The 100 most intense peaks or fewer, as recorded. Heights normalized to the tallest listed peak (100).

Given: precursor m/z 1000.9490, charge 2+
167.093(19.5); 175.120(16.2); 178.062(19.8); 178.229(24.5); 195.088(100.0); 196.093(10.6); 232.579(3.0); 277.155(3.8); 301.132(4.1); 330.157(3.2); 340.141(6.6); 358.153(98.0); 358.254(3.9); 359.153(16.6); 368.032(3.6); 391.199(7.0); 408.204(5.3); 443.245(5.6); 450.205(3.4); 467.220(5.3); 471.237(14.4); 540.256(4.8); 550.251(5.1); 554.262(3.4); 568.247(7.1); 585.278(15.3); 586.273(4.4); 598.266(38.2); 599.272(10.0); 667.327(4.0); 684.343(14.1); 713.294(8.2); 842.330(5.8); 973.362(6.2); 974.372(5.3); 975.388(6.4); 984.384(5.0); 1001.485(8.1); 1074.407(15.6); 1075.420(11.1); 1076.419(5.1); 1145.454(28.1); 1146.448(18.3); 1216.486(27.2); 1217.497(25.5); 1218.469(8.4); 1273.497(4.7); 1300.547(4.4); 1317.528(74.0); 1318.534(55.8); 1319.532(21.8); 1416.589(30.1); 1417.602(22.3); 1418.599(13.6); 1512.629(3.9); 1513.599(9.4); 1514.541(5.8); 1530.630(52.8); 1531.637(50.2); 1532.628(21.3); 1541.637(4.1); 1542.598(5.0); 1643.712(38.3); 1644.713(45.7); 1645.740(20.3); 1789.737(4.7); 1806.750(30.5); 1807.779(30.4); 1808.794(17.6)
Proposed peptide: GHYLNVTAATMEDMYER (high, 99%)
Modified residues: none | Chemical formula: C85H129N23O29S2 | Monoisotopic mass: 1999.8768 Da | Precursor mass error: +3.3 ppm | Explained intensity: 79%
Identified fragments: a2 at 167.093, y1 at 175.120, b2 at 195.088, b2 iso1 at 196.093, int YL at 277.155, a3 at 330.157, b3-H2O at 340.141, b3 at 358.153, b3 iso1 at 359.153, int YLN at 391.199, y3-NH3 at 450.205, y3 at 467.220, b4 at 471.237, b5-NH3 at 568.247, b5 at 585.278, y4 at 598.266, y4 iso1 at 599.272, b6-NH3 at 667.327, b6 at 684.343, y5 at 713.294, y6 at 842.330, y7 at 973.362, y7 iso1 at 974.372, y8 at 1074.407, y9 at 1145.454, y9 iso1 at 1146.448, y10 at 1216.486, y10 iso1 at 1217.497, y11 at 1317.528, y11 iso1 at 1318.534, y11 iso2 at 1319.532, y12 at 1416.589, y12 iso1 at 1417.602, y12 iso2 at 1418.599, y13-H2O at 1512.629, y13-NH3 at 1513.599, y13 at 1530.630, y13 iso1 at 1531.637, y13 iso2 at 1532.628, y14 at 1643.712, y14 iso1 at 1644.713, y15-NH3 at 1789.737

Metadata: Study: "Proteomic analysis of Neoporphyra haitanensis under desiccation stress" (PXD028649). Organism(s): Pyropia haitanensis. Experimental condition: material: thalli; treatment: hydrated (control). Protein digestion was performed with trypsin. Note that the data were acquired on Orbitrap Fusion Lumos with HCD fragmentation.